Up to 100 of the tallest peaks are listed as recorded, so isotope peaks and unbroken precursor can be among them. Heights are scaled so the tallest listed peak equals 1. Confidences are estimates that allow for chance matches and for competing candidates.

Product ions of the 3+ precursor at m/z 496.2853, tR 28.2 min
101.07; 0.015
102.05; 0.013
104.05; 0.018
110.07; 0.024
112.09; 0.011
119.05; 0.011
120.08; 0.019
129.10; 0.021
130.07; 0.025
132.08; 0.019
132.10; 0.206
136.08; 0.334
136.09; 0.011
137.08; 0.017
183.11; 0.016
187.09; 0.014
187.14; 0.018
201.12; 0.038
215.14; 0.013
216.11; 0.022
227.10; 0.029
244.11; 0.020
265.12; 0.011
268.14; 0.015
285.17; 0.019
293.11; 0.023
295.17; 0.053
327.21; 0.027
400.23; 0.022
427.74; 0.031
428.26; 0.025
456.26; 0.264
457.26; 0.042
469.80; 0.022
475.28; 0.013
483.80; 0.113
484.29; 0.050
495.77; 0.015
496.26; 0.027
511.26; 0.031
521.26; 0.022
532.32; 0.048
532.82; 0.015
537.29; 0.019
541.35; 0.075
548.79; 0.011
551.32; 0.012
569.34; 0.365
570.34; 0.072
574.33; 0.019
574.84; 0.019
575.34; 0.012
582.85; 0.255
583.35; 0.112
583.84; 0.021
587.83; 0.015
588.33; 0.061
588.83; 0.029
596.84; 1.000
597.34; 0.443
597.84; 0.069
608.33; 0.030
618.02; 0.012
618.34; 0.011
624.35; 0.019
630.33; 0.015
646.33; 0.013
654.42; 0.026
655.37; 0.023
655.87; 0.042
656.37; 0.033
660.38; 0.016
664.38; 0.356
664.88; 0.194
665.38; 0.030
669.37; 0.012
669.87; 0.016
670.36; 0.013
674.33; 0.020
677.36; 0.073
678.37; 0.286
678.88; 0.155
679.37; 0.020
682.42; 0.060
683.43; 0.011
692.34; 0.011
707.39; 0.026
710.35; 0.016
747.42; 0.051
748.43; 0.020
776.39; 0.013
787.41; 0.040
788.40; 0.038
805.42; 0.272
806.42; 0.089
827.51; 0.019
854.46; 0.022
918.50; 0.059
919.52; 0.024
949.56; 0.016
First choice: RVAELLQRPEYL
Confidence in the match: almost certain, 99%
Other candidates: nothing close
Modifications: none
Mass error: +2.5 ppm
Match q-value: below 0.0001
Taxon: Akkermansia muciniphila
Measured neutral mass: 1485.834 Da
Peak labels: 101.07 -> imm(Q), 102.05 -> imm(E), 112.09 -> imm(R-NH3), 120.08 -> b_2-NH3++, 132.10 -> y_1, 136.08 -> imm(Y), 137.08 -> imm(Y) isotope, 227.10 -> internal-PE, 265.12 -> internal-EY-CO, 285.17 -> internal-QR, 293.11 -> internal-EY, 295.17 -> y_2, 327.21 -> b_3, 428.26 -> a_4, 456.26 -> b_4, 457.26 -> b_4 isotope, 475.28 -> b_8-NH3++, 483.80 -> b_8++, 511.26 -> internal-QRPE, 521.26 -> y_4, 532.32 -> b_9++, 532.82 -> b_9++ isotope, 541.35 -> a_5, 551.32 -> b_5-H2O, 569.34 -> b_5, 570.34 -> b_5 isotope, 587.83 -> b_10-H2O++, 588.33 -> b_10-NH3++, 588.83 -> b_10-NH3++ isotope, 596.84 -> b_10++, 597.34 -> b_10++ isotope, 597.84 -> b_10++ 2nd isotope, 654.42 -> a_6, 669.37 -> b_11-H2O++, 669.87 -> b_11-NH3++, 677.36 -> y_5, 678.37 -> b_11++, 678.88 -> b_11++ isotope, 679.37 -> b_11++ 2nd isotope, 682.42 -> b_6, 683.43 -> b_6 isotope, 787.41 -> y_6-H2O, 788.40 -> y_6-NH3, 805.42 -> y_6, 806.42 -> y_6 isotope, 918.50 -> y_7, 949.56 -> b_8-NH3

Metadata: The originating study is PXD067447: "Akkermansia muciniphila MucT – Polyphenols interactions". The specimen is from Akkermansia muciniphila ATCC BAA-835. Experimental condition: strain: MucT (ATCC BAA-835); material: cells; medium: basal medium; treatment: vehicle control; time: 21 h. The digesting enzyme was trypsin. Note that the data were acquired on Orbitrap Exploris 480 with HCD fragmentation.